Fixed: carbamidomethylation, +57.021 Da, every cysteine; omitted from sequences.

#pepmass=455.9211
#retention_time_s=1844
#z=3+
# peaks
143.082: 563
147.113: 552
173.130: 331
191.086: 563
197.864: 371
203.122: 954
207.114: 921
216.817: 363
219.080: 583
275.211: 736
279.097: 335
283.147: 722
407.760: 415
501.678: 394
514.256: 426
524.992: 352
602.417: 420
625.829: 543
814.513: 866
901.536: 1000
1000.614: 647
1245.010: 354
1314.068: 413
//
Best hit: FSMVSPDTILKK 0.99
PTMs: none | Mass error: +3.0 ppm | Intensity explained: 49% | Cleavages seen: 5 of 11 | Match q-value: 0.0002 | Measured neutral mass: 1364.741 Da
Ions assigned: y1 at 147.113, SM-CO internal at 191.086, a2 at 207.114, SM internal at 219.080, y2 at 275.211, y7++ at 407.760, y7 at 814.513, y8 at 901.536, y9 at 1000.614

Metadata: Sample details: organism: Plasmodium falciparum; strain: NF54; extract: streptavidin pull-down of biotinylated proteins; method: nanoLC-MS/MS Orbitrap Exploris 480 DDA positive mode. Digestion of the proteins employed trypsin. Fragmentation by HCD.